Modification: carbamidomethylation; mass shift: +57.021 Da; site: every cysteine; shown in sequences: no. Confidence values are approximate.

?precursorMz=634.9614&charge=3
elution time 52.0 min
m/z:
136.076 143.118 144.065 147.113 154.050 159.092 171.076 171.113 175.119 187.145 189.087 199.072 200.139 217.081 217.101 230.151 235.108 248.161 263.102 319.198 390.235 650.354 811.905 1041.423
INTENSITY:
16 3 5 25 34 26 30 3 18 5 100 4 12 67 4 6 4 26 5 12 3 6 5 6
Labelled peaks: 136.076 -> Imm-Y | 147.113 -> y1 | 159.092 -> Imm-W | 189.087 -> a2 | 199.072 -> b2-18 | 217.081 -> b2 | 230.151 -> y2-18 | 235.108 -> int. YA | 248.161 -> y2 | 263.102 -> int. FD | 319.198 -> y3 | 390.235 -> y4 | 650.354 -> y6
Candidates, best first:
* SEFDWTRPM[Oxidation]SPYAATK (highly likely, 90%)
Molecular formula: C85H123N21O27S
Calculated monoisotopic mass: 1901.8618 Da
Error: +0.3 ppm
Share of listed intensity explained: 71%
Backbone bonds with an ion: 6 of 15
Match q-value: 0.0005
Residues whose order the peaks leave open: S1-E2, F3-S10, P11-Y12

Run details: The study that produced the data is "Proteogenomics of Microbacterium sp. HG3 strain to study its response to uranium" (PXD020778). The sample originates from Microbacterium sp. Conditions of this sample: strain: HG3. The digesting enzyme was trypsin. Run on Q Exactive HF.